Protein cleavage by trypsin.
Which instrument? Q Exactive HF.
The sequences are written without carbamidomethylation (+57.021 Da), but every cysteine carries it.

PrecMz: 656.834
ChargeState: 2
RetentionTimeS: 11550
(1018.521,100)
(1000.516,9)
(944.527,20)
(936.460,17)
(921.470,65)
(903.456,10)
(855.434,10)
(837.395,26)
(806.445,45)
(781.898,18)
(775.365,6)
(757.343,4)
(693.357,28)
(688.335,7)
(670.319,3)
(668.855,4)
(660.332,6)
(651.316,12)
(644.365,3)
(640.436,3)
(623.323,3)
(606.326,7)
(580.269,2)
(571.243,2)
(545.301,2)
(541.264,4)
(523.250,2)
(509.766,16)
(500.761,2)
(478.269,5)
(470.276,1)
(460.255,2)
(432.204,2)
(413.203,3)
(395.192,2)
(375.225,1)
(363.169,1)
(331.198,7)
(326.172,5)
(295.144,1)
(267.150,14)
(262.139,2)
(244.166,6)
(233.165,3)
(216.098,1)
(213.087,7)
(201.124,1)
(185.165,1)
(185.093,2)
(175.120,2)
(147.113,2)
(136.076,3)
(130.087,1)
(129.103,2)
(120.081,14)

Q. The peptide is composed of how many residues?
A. It contains 11 residues.

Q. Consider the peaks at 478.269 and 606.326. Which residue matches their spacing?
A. With a residue mass of 128.059, glutamine (Q) matches the gap of 128.057.

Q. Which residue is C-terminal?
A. Residue: lysine (K).

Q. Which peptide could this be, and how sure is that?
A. FFPDLSQFSPK
Assignment confidence: 99%
Runners-up: nothing close

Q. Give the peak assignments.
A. 120.08 Imm-F; 129.10 y1-18; 130.09 y1-17; 147.11 y1; 185.09 internal SP; 201.12 internal LS; 213.09 internal PD; 216.10 internal SQ; 244.17 y2; 267.15 a2; 295.14 b2; 326.17 internal PDL; 331.20 y3; 363.17 internal SQF; 413.20 internal PDLS; 460.26 y4-18; 478.27 y4; 500.76 y9-18^2; 509.77 y9^2; 541.26 internal PDLSQ; 606.33 y5; 688.34 internal PDLSQF; 693.36 y6; 806.45 y7; 903.46 y8-18; 921.47 y8; 1000.52 y9-18; 1018.52 y9

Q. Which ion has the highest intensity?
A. Assignment for m/z 1018.521: y9, i.e. the last 9 residues (PDLSQFSPK), charge 1+.

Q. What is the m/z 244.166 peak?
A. m/z 244.166 is due to y2, that is, the last 2 residues (PK), charge 1+.

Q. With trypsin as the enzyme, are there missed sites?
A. No.

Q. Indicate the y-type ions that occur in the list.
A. y1, y2, y3, y4, y5, y6, y7, y8 and y9.